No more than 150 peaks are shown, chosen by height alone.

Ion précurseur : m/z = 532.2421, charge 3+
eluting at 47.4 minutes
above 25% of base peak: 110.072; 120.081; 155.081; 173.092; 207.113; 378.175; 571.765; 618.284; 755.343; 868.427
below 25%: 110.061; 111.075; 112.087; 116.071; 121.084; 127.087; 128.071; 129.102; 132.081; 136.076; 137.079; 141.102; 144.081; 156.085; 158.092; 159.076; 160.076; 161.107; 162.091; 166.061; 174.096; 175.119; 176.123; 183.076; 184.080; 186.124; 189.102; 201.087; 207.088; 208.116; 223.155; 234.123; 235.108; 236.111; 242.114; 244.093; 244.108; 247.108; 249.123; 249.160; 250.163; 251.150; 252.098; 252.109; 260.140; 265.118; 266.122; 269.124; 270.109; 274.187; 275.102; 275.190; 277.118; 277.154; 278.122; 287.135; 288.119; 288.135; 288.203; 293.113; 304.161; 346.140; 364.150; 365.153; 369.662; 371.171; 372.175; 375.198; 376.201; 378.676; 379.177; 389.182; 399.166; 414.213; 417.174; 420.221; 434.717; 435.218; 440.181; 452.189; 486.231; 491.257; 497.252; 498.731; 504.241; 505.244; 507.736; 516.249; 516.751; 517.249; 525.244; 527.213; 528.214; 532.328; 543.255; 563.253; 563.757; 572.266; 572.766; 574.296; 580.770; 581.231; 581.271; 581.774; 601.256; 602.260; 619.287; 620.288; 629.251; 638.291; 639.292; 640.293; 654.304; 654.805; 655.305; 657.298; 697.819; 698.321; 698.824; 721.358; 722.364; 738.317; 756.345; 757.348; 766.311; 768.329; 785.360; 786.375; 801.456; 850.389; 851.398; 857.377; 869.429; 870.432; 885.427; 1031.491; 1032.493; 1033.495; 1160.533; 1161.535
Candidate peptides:
1. EASFEYLHNEAER (very strong, 99%)
Modifications: none | Elemental formula: C69H99N19O25 | Error: -0.9 ppm | Explained intensity: 83% | Taxon: Dicentrarchus labrax | Residues the ladder does not order: E1-A2
Assigned peaks: y1 +R 175.12, y2 +E 304.16, y3 +A 375.20, y4 +E 504.24, y5 +N 618.28, y6 +H 755.34, y6 2+ 378.18, y7 +L 868.43, y7 2+ 434.72, y8 +Y 1031.49, y8 2+ 516.25, y9 +E 1160.53, y9 2+ 580.77, y10 2+ +F 654.30, y11 2+ +S 697.82, b2 +EA 201.09, b3 +S 288.12, y1-NH3 158.09, y2-NH3 287.14, y4-H2O 486.23, y4-NH3 2+ 244.11, y5-NH3 601.26, y6-NH3 738.32, y6-NH3 2+ 369.66, y8-NH3 2+ 507.74, y9-H2O 2+ 571.77, b2-H2O 183.08, b3-H2O 270.11, b4-H2O 417.17, a2 173.09, internal-AS 159.08, internal-SF-CO 207.11, internal-LH-CO 223.16, internal-SF 235.11, internal-NE 244.09, internal-FE-CO 249.12, internal-LH 251.15, internal-HN 252.11, internal-EY-CO 265.12, internal-EY-H2O 275.10, internal-FE 277.12, internal-EY 293.11, internal-SFE-H2O 346.14, internal-SFE 364.15, internal-YLH 414.21, internal-FEY 440.18, internal-HNEA 452.19, internal-SFEY 527.21, internal-EYLH 543.26, immonium H 110.07, immonium R-NH3 112.09, immonium F 120.08, immonium Y 136.08, immonium H iso1 111.08, immonium F iso1 121.08, immonium Y iso1 137.08, a2 iso1 174.10, y1 iso1 176.12, b2-H2O iso1 184.08, internal-SF-CO iso1 208.12, internal-SF iso1 236.11, internal-EY-CO iso1 266.12, internal-FE iso1 278.12, internal-SFE iso1 365.15, y3 iso1 376.20, y6 2+ iso1 378.68, y6 2+ iso2 379.18, y7 2+ iso1 435.22, y4 iso1 505.24, y8 2+ iso1 516.75, y8 2+ iso2 517.25, y9-H2O 2+ iso1 572.27, y9-H2O 2+ iso2 572.77, y9 2+ iso1 581.27, y9 2+ iso2 581.77, y5-NH3 iso1 602.26, y5 iso1 619.29, y5 iso2 620.29, y10 2+ iso1 654.81, y10 2+ iso2 655.31, y11 2+ iso1 698.32, y11 2+ iso2 698.82, y6 iso1 756.35, y6 iso2 757.35, y7 iso1 869.43, y7 iso2 870.43, y8 iso1 1032.49, y8 iso2 1033.50, y9 iso1 1161.54
Apparently also in the isolation window: IYFM(+15.99)AGTSR/2 at m/z 531.26, with b2 277.15, y4 420.22, y5 491.26, y6 638.29, y7 785.36

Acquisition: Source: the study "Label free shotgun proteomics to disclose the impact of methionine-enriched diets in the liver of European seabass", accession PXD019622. Material from Dicentrarchus labrax was analysed. Sample conditions: material: liver; time: 85 days of feeding. The sample was digested using trypsin. These spectra were measured on Q Exactive.